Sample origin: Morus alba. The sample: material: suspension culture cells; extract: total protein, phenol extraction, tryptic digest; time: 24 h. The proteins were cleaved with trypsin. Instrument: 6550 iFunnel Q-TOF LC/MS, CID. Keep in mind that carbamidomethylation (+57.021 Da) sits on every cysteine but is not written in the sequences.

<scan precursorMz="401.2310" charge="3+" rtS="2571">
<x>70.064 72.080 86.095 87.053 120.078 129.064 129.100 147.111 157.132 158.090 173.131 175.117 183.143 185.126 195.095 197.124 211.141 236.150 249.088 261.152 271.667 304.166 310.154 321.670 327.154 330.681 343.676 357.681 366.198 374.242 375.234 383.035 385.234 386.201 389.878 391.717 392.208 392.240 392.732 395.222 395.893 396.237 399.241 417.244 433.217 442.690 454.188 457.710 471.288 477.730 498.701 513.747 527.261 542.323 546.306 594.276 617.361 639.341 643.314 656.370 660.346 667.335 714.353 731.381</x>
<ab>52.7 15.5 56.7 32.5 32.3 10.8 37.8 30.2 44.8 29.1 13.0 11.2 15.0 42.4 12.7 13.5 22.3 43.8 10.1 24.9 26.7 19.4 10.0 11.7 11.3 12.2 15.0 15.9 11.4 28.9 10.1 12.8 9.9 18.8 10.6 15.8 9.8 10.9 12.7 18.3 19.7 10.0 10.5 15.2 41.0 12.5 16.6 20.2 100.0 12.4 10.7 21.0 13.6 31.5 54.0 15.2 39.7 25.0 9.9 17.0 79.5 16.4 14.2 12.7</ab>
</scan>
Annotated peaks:
mz,ion
147.111,y1 +K
261.152,y2 +N
374.242,y3 +L
471.288,y4 +P
236.150,y4²⁺
542.323,y5 +A
271.667,y5²⁺
656.370,y6 +N
385.234,y7²⁺ +L
433.217,b3 +RFE
546.306,b4 +L
660.346,b5 +N
330.681,b5²⁺
731.381,b6 +A
366.198,b6²⁺
639.341,y6-NH3
643.314,b5-NH3
321.670,b5-H2O²⁺
714.353,b6-NH3
357.681,b6-NH3²⁺
395.222,precursor-H2O³⁺
70.064,Imm-P
86.095,Imm-L/I
Top candidate: RFELNAPLNK
Estimated probability: 99%
PTMs: none | Chemical formula: C54H88N16O15 | Error: +8.0 ppm | Explained intensity: 50% | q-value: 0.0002